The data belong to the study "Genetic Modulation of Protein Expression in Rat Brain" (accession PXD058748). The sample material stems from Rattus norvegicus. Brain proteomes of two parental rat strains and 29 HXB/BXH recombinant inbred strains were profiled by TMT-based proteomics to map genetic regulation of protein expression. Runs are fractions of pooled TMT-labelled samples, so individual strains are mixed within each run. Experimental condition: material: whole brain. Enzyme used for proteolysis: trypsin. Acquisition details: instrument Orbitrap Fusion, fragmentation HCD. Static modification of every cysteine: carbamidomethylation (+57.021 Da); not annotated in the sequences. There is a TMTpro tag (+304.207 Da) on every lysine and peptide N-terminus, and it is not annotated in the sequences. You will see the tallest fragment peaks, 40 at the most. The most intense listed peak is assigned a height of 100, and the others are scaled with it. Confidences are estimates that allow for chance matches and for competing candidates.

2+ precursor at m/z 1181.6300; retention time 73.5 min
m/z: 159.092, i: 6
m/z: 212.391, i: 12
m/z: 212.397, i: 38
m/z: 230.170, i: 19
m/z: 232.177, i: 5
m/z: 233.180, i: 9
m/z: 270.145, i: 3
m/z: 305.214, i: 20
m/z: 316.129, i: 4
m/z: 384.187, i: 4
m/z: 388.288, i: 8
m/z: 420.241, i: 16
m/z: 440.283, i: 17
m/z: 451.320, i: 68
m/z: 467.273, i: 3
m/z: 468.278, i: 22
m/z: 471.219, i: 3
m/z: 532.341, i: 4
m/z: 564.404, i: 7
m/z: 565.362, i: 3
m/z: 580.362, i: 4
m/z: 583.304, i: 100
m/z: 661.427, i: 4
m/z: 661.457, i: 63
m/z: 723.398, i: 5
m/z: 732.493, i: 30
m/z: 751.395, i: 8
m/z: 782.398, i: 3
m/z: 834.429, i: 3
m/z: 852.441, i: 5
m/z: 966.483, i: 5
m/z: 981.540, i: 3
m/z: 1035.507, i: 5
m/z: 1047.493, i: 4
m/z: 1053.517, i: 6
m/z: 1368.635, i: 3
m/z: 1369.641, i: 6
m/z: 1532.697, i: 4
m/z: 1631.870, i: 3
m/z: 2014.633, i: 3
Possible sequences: {"YDPATNSWEYVAPLK": 0.99}
Modifications: only the fixed ones
Formula: C98[13C]14H166N20[15N]4O31
Calculated mass: 2361.2502 Da
Bond coverage: 11 of 14
Protein: Kelch-like protein 22 (Klhl22, D3ZZC3)
Residues: 419-433
Organism: Rattus norvegicus
Precursor neutral mass: 2361.245 Da
Fragment annotation: b(2) 583.304, y(1) 451.320, y(3) 661.457, y(4) 732.493, b(1) 468.278, cleaved tag 305.214, a(1) 440.283, b(4) 751.395, y(2) 564.404, b(7) 1053.517, W immonium 159.092, b(5) 852.441, b(6) 966.483, a(4) 723.398, b(7)-H2O 1035.507, int. PATN 384.187, int. WE 316.129, int. PAT 270.145, b(9) 1368.635, b(5)-H2O 834.429, int. PATNS 471.219